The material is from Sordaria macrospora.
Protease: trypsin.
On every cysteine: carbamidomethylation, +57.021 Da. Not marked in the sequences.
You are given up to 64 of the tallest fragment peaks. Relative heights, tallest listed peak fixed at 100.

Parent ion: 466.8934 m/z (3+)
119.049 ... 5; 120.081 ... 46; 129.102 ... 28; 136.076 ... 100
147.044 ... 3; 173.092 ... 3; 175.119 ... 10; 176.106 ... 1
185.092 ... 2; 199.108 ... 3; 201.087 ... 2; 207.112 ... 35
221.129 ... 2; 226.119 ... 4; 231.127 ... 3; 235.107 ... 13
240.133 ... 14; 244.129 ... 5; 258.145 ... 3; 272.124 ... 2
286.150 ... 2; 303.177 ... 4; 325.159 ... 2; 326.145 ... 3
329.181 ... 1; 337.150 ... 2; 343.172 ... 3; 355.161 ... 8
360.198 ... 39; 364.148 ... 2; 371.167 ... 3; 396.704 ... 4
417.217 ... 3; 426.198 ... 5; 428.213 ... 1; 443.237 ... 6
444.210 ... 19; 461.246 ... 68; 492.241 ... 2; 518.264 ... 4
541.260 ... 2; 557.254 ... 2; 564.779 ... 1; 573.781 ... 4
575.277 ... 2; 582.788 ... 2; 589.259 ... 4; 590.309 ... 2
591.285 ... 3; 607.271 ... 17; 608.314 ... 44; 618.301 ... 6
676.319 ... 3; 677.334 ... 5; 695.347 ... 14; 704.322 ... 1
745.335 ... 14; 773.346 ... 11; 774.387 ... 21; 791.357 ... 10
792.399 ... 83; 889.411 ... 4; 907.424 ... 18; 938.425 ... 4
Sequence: YAEKDPSFTGQR (confidence 99%)
Elemental formula: C61H91N17O21
Monoisotopic mass: 1397.6575 Da
Precursor mass error: +0.6 ppm
Explained intensity: 87%
Bond coverage: 11 of 11
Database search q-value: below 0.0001
Taxon: Sordaria macrospora
Neutral mass: 1397.658 Da
Residues the ladder does not order: none
Fragment assignments:
  175.119 y(1)
  303.177 y(2)
  360.198 y(3)
  461.246 y(4)
  231.127 y(4)^2+
  608.314 y(5)
  695.347 y(6)
  792.399 y(7)
  396.704 y(7)^2+
  907.424 y(8)
  518.264 y(9)^2+
  582.788 y(10)^2+
  618.301 y(11)^2+
  235.107 b(2)
  364.148 b(3)
  492.241 b(4)
  607.271 b(5)
  704.322 b(6)
  791.357 b(7)
  938.425 b(8)
  286.150 y(2)-17
  343.172 y(3)-17
  443.237 y(4)-18
  590.309 y(5)-18
  591.285 y(5)-17
  677.334 y(6)-18
  774.387 y(7)-18
  889.411 y(8)-18
  573.781 y(10)-18^2+
  589.259 b(5)-18
  773.346 b(7)-18
  207.112 a(2)
  173.092 internal AE-28
  185.092 internal PS
  201.087 internal AE
  240.133 internal EK-18
  244.129 internal KD
  258.145 internal EK
  329.181 internal AEK
  428.213 internal KDPS
  444.210 internal AEKD
  120.081 imm. F
  136.076 imm. Y